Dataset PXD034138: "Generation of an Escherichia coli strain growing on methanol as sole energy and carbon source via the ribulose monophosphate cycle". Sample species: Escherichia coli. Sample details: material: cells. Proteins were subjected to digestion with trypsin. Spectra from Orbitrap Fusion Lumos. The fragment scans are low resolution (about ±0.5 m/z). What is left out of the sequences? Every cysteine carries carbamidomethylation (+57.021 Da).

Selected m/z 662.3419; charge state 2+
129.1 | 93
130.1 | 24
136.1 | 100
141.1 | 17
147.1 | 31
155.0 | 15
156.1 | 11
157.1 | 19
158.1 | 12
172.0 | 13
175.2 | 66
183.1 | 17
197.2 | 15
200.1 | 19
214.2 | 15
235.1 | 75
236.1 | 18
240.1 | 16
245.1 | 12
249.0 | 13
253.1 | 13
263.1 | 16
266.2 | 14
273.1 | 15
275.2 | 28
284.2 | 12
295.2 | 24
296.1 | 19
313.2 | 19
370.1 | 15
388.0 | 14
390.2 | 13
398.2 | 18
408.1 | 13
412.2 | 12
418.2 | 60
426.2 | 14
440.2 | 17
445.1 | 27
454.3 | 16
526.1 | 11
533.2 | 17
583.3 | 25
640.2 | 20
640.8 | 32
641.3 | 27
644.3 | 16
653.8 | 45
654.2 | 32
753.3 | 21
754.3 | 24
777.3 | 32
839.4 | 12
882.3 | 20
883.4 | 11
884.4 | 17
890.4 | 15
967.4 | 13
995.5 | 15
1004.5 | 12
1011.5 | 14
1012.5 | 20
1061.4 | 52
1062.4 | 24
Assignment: [Carbamyl]-LREEIAEQHR
Reliability: more likely than not, 70%
Competing matches: other, less likely, 30%
Precursor neutral mass: 1322.669 Da
Peak assignments: y1 175.2; y3 440.2; y5 640.2; y6 753.3; y7 882.3; y8 1011.5; b1 157.1; b2 313.2; b7 884.4; b8 1012.5; b2-H2O 295.2; b8-NH3 995.5; a1 129.1; precursor-NH3^2 654.2; y7 isotope 883.4